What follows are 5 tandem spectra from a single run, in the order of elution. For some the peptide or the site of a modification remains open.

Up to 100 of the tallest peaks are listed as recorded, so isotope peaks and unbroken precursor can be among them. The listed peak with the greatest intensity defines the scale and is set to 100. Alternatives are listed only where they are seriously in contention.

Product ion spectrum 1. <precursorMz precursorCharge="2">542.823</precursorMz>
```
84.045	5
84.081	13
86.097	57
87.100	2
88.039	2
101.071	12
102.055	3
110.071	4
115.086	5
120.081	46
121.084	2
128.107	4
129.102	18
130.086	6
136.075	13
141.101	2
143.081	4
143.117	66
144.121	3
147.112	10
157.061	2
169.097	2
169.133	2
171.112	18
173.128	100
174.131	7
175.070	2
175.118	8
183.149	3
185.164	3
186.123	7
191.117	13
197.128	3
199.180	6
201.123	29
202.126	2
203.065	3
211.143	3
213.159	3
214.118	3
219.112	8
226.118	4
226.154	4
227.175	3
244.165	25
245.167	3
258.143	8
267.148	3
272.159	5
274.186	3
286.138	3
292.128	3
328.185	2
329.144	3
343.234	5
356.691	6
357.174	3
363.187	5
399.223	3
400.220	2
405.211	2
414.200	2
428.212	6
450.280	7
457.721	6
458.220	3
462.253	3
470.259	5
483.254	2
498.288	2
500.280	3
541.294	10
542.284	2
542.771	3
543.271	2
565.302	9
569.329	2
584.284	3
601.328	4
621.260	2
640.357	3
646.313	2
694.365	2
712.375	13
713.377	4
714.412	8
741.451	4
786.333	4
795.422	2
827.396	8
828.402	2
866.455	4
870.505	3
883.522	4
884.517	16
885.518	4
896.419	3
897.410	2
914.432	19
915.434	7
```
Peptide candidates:
1) TVAAADVLVPK at M+1 0.40
Marked peaks:
  84.081 Imm-K-17
  86.097 Imm-L/I
  87.100 Imm-L/I iso1
  88.039 Imm-D
  129.102 y1-18
  130.086 y1-17
  147.112 y1
  173.128 a2
  174.131 a2 iso1
  201.123 b2
  202.126 b2 iso1
  214.118 internal AAA
  226.154 y2-18
  244.165 y2
  245.167 y2 iso1
  272.159 b3
  286.138 internal ADV
  328.185 internal DVL
  329.144 internal AAAD
  343.234 y3
  357.174 internal AADV
  399.223 internal ADVL
  741.451 y7
  883.522 y9
  884.517 y9 iso1
  885.518 y9 iso2

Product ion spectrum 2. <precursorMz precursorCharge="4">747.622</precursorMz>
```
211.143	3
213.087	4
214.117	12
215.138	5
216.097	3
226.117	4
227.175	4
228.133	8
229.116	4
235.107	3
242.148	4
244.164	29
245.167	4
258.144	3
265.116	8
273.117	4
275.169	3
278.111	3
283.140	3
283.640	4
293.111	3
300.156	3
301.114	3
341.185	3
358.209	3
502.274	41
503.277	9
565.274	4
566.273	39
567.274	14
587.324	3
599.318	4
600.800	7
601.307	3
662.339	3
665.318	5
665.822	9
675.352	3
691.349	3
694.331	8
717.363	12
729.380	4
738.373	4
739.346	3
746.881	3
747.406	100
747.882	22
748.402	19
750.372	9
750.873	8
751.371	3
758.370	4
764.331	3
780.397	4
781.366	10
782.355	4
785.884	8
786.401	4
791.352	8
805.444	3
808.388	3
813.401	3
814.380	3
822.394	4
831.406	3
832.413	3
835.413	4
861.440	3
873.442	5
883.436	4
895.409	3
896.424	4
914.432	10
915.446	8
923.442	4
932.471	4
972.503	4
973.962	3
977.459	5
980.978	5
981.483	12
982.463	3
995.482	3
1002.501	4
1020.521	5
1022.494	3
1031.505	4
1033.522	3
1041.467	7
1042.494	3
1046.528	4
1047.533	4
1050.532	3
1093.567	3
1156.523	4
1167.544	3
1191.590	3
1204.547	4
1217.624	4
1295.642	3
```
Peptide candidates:
1) AHSGHMGLPLGAAEIGAVLYGSQM(ox)TYNPK at M+1 0.90
PTMs: oxidation on M24
Theoretical neutral mass: 2985.4477 Da
Backbone bonds with an ion: 11 of 28
From protein: Transketolase (PTTT1_LOCUS46362, A0A8J9SVE5)
Taxon: Phaeodactylum tricornutum
Order not fixed by the main ion series: A1-L8, P9-A12, I15-G16, G21-Y26, P28-K29
Marked peaks:
  244.164 y2
  245.167 y2 iso1
  341.185 y3-17
  358.209 y3
  565.274 b12^2
  600.800 b13^2
  601.307 b13^2 iso1
  665.318 b14^2
  665.822 b14^2 iso1
  750.372 b16^2
  750.873 b16^2 iso1
  751.371 b16^2 iso2
  785.884 b17^2
  791.352 b8
  835.413 b18^2
  977.459 y9-64
  1041.467 y9
  1204.547 y10

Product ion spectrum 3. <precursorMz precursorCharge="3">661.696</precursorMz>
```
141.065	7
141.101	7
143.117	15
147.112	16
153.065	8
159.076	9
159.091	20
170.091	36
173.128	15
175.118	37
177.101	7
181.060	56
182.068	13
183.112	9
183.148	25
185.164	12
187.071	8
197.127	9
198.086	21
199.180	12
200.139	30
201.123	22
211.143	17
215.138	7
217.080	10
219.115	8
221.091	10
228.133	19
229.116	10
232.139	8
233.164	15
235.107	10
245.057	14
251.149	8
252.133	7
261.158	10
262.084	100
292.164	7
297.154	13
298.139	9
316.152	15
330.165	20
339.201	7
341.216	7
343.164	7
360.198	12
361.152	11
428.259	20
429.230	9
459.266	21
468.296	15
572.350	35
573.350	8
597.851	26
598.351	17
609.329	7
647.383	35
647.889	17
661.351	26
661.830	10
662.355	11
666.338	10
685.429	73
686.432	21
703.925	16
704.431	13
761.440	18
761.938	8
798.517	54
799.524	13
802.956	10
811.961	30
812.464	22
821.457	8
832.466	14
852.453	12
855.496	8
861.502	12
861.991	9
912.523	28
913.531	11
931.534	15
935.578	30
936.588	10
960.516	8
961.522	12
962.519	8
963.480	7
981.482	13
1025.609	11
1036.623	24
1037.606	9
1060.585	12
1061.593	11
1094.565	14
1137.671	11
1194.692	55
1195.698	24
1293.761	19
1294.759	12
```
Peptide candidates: no confident match

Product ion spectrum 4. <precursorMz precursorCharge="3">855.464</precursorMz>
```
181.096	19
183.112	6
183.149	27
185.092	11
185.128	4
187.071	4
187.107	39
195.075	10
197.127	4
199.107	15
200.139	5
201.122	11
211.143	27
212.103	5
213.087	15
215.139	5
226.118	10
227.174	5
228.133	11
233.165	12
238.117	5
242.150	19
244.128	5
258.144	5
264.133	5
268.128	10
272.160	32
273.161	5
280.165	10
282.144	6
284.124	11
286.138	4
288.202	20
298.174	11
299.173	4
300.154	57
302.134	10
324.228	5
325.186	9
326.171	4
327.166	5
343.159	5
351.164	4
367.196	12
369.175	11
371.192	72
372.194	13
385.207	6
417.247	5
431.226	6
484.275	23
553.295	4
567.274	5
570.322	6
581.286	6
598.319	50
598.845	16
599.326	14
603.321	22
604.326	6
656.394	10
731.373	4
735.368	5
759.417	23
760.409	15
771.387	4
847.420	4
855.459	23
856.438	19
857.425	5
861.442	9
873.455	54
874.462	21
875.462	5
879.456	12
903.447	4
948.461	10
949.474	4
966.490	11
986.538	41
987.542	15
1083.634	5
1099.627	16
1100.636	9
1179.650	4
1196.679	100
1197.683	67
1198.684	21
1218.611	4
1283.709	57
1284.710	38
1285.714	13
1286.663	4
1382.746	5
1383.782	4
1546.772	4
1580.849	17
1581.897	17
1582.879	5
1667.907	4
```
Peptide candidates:
1) (cam)-LEALNPTTSPTVSPLLNGVWELR 0.65
2) LE(cam)ALNPTTSPTVSPLLNGVWELR 0.10
These differ only in where the modification sits.
Marked peaks (best match):
  181.096 internal PT-18
  183.112 internal TV-18
  183.149 internal PL-28
  185.092 internal SP
  185.128 internal AL
  187.107 internal VS
  199.107 internal PT
  200.139 internal LN-28
  201.122 internal TV
  211.143 internal PL
  212.103 internal NP
  227.174 internal LL
  228.133 internal LN
  268.128 internal TSP-18
  272.160 a2
  273.161 a2 iso1
  280.165 internal PTV-18
  282.144 b2-18
  286.138 internal TSP
  288.202 y2
  298.174 internal PTV
  299.173 internal ALN
  300.154 b2
  324.228 internal PLL
  325.186 internal LNP
  371.192 b3
  372.194 b3 iso1
  385.207 internal SPTV
  417.247 y3
  484.275 b4
  570.322 a5
  581.286 b5-17
  598.319 b5
  598.845 y10^2
  599.326 b5 iso1
  603.321 y4
  604.326 y4 iso1
  759.417 y6
  855.459 p^3
  873.455 y7
  874.462 y7 iso1
  875.462 y7 iso2
  879.456 b8-18
  966.490 b9-18
  986.538 y8
  987.542 y8 iso1
  1099.627 y9
  1100.636 y9 iso1
  1179.650 y10-17
  1196.679 y10
  1197.683 y10 iso1
  1198.684 y10 iso2
  1283.709 y11
  1284.710 y11 iso1
  1285.714 y11 iso2
  1667.907 y15

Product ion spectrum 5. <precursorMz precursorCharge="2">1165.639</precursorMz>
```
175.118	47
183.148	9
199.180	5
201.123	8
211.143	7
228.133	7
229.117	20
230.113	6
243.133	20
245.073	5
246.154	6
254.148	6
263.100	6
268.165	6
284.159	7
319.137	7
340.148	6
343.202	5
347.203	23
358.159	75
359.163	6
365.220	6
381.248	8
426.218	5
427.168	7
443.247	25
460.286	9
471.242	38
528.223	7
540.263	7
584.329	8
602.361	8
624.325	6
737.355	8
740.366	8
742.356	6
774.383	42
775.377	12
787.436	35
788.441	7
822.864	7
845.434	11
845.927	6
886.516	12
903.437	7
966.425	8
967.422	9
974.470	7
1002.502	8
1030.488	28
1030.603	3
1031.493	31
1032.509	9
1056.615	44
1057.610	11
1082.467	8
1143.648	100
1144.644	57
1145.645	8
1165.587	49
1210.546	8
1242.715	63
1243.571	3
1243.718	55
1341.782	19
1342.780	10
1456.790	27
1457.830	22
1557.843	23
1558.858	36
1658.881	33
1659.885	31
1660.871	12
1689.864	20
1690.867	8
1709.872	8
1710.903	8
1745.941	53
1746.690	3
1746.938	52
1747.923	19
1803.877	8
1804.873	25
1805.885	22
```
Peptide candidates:
1) IEDLLSTTDVVSGLVNAAAITAR at M+1 0.99
PTMs: none
Theoretical neutral mass: 2328.2537 Da
Backbone bonds with an ion: 18 of 22
From protein: Ketoreductase domain-containing protein (PTTT1_LOCUS50457, A0A8J9TMW8)
Taxon: Phaeodactylum tricornutum
Order not fixed by the main ion series: I1-E2, G13-L14, N16-A17
Marked peaks:
  175.118 y1
  201.123 internal LS
  229.117 internal DL
  243.133 b2
  246.154 y2
  340.148 b3-18
  347.203 y3
  358.159 b3
  359.163 b3 iso1
  443.247 a4
  460.286 y4
  471.242 b4
  584.329 b5
  602.361 y6
  787.436 y8
  788.441 y8 iso1
  886.516 y9
  1056.615 y11
  1057.610 y11 iso1
  1143.648 y12
  1144.644 y12 iso1
  1145.645 y12 iso2
  1242.715 y13
  1243.718 y13 iso1
  1341.782 y14
  1342.780 y14 iso1
  1456.790 y15
  1557.843 y16
  1558.858 y16 iso1
  1658.881 y17
  1659.885 y17 iso1
  1709.872 b17-18
  1710.903 b17-17
  1745.941 y18
  1746.938 y18 iso1

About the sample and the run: The sample originates from Phaeodactylum tricornutum. Experimental condition: material: cells. The digest was prepared with trypsin. The data come from Q Exactive Plus.